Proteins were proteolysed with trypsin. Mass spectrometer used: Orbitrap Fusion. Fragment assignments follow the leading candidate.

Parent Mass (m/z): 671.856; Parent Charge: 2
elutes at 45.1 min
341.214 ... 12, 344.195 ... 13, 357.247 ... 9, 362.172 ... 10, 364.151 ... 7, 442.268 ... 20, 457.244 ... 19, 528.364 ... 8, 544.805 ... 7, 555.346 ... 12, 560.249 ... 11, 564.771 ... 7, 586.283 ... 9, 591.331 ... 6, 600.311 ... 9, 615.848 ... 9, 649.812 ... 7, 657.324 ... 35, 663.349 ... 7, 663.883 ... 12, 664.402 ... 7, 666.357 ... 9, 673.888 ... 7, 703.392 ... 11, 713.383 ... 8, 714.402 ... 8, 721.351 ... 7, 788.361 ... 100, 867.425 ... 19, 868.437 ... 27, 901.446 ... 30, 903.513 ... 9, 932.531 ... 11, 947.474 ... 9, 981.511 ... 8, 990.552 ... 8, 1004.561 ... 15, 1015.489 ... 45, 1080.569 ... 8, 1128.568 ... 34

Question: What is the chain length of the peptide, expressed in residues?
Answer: Residue count: 11.

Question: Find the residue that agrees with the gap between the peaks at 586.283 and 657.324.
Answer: Measured gap 71.041 versus residue mass 71.037: a match to alanine (A).

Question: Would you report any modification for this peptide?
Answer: None to report.

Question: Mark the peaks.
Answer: 457.244 [y3] | 586.283 [y4] | 657.324 [y5] | 788.361 [y6] | 901.446 [y7] | 1015.489 [y8] | 1128.568 [y9] | 442.268 [b4] | 555.346 [b5] | 663.349 [p-NH3++] | 364.151 [internal-AEY]

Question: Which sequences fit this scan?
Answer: TLLNIMAEYFK (very strong, 99%)

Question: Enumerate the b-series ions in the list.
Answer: b4 and b5.

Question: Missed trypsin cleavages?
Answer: No missed sites.

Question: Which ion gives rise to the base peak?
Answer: m/z: 788.361 | Ion: y6 | Description: the last 6 residues (MAEYFK), charge 1+

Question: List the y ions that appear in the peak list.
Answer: y3, y4, y5, y6, y7, y8 and y9.